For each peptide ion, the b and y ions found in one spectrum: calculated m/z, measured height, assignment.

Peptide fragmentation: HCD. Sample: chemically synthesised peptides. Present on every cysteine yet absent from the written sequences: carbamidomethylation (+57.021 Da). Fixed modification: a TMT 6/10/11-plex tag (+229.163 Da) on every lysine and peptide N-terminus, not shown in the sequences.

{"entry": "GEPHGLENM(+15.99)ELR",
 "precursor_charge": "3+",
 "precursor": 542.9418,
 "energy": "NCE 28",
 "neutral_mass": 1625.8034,
 "peaks": [[175.119,90,"y1"],[287.192,30,"b1"],[288.203,280,"y2"],[325.677,589,"b4++"],[354.187,559,"b5++"],[404.187,20,"y6++"],[410.729,200,"b6++"],[416.234,999,"b2"],[417.246,190,"y3"],[475.251,190,"b7++"],[489.240,20,"y8++"],[513.287,260,"b3"],[532.272,110,"b8++"],[557.769,80,"y9++"],[564.281,40,"y4"],[605.790,50,"b9++"],[606.296,490,"y10++"],[650.346,100,"b4"],[670.311,160,"b10++"],[670.817,100,"y11++"],[678.324,110,"y5"],[707.367,10,"b5"],[726.853,30,"b11++"],[807.367,130,"y6"],[920.451,60,"y7"],[977.472,270,"y8"]]}

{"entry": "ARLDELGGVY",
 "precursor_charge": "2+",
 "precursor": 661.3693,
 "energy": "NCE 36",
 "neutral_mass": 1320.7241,
 "peaks": [[182.081,360,"y1"],[281.150,80,"y2"],[301.207,40,"b1"],[407.735,250,"b5++"],[457.308,30,"b2"],[464.277,80,"b6++"],[492.787,290,"b7++"],[521.298,999,"b8++"],[570.832,280,"b9++"],[685.419,200,"b4"],[814.462,170,"b5"],[927.546,60,"b6"],[984.568,150,"b7"],[1021.531,20,"y9"],[1041.589,659,"b8"],[1140.657,50,"b9"]]}

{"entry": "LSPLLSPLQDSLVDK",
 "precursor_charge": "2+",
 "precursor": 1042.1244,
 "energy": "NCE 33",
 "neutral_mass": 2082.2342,
 "peaks": [[343.254,483,"b1"],[376.276,999,"y1"],[430.286,774,"b2"],[491.303,290,"y2"],[590.371,193,"y3"],[622.358,32,"y9++"],[640.423,354,"b4"],[703.455,64,"y4"],[753.507,516,"b5"],[790.487,516,"y5"],[827.485,64,"y13++"],[840.539,516,"b6"],[871.001,32,"y14++"],[905.514,161,"y6"],[1050.676,64,"b8"],[1146.657,32,"y8"],[1178.735,32,"b9"],[1243.710,516,"y9"],[1293.762,193,"b10"],[1330.742,322,"y10"],[1443.826,97,"y11"],[1493.878,32,"b12"],[1653.962,97,"y13"],[1707.973,97,"b14"],[1740.995,32,"y14"]]}

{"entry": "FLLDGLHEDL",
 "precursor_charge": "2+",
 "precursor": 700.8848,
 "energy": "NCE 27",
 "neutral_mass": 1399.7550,
 "peaks": [[513.230,263,"y4"],[513.303,683,"b7++"],[577.824,894,"b8++"],[635.337,999,"b9++"],[683.336,158,"y6"],[718.434,263,"b4"],[775.455,105,"b5"],[888.539,315,"b6"]]}

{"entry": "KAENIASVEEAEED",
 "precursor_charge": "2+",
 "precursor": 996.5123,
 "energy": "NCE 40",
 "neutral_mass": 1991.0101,
 "peaks": [[134.045,153,"y1"],[263.087,31,"y2"],[586.856,999,"b7++"],[587.428,112,"b1"],[636.390,133,"b8++"],[658.465,71,"b2"],[700.911,316,"b9++"],[765.432,102,"b10++"],[787.508,122,"b3"],[800.951,10,"b11++"],[901.551,336,"b4"],[1014.635,143,"b5"],[1085.672,102,"b6"],[1172.704,102,"b7"],[1271.772,31,"b8"],[1400.815,10,"b9"]]}

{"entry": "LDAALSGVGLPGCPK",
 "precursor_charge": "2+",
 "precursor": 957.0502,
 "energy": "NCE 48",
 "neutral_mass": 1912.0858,
 "peaks": [[343.254,210,"b1"],[376.276,170,"y1"],[458.281,999,"b2"],[473.328,450,"y2"],[529.318,490,"b3"],[600.355,490,"b4"],[633.359,40,"y3"],[690.381,30,"y4"],[713.440,140,"b5"],[787.433,140,"y5"],[800.472,90,"b6"],[857.493,130,"b7"],[956.561,40,"b8"],[1013.583,60,"b9"]]}

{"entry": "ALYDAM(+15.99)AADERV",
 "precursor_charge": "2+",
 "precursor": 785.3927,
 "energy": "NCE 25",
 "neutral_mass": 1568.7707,
 "peaks": [[274.187,90,"y2"],[301.207,100,"b1"],[403.230,999,"y3"],[414.291,150,"b2"],[518.257,10,"y4"],[577.355,60,"b3"],[660.331,20,"y6"],[692.382,450,"b4"],[726.853,120,"b11++"],[763.419,40,"b5"],[878.404,260,"y8"],[910.454,30,"b6"],[981.491,30,"b7"],[993.431,30,"y9"],[1052.528,30,"b8"],[1156.494,40,"y10"],[1167.555,360,"b9"],[1269.578,40,"y11"],[1296.598,30,"b10"]]}

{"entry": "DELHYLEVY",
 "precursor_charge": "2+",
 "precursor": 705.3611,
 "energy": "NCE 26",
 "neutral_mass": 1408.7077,
 "peaks": [[182.081,20,"y1"],[281.150,30,"y2"],[362.695,170,"b4++"],[444.227,260,"b5++"],[474.240,20,"b2"],[500.769,180,"b6++"],[565.290,999,"b7++"],[587.324,50,"b3"],[614.824,260,"b8++"],[724.383,120,"b4"],[887.446,60,"b5"],[1000.530,30,"b6"],[1129.573,20,"b7"]]}

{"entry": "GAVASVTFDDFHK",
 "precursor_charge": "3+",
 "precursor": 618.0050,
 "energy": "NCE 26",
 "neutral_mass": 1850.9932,
 "peaks": [[120.081,250,"F immonium"],[257.171,749,"y2++"],[330.705,999,"y3++"],[376.276,999,"y1"],[388.219,250,"y4++"],[513.335,999,"y2"],[519.266,250,"y6++"],[569.790,250,"y7++"],[615.366,250,"b5"],[714.435,500,"b6"],[738.870,500,"b12++"],[815.482,500,"b7"],[890.457,250,"y5"],[1192.605,500,"b10"],[1339.673,250,"b11"]]}

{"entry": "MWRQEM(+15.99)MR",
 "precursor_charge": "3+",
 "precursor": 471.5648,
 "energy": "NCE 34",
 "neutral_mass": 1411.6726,
 "peaks": [[175.119,841,"y1"],[306.159,263,"y2"],[352.199,631,"b3++"],[361.211,683,"b1"],[416.228,210,"b4++"],[453.195,210,"y3"],[480.750,999,"b5++"],[526.742,53,"y7++"],[547.290,421,"b2"],[554.267,579,"b6++"],[582.237,105,"y4"],[619.788,158,"b7++"],[703.391,105,"b3"],[710.296,210,"y5"]]}

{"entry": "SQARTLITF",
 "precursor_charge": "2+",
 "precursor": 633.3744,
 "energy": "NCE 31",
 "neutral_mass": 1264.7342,
 "peaks": [[166.086,160,"y1"],[267.134,519,"y2"],[317.202,100,"b1"],[336.703,190,"b4++"],[380.218,30,"y3"],[387.227,150,"b5++"],[443.769,350,"b6++"],[445.261,80,"b2"],[500.311,739,"b7++"],[516.298,70,"b3"],[550.835,999,"b8++"],[672.399,30,"b4"],[750.451,30,"y6"],[821.488,70,"y7"],[886.531,70,"b6"],[949.547,100,"y8"],[999.615,150,"b7"],[1100.662,30,"b8"]]}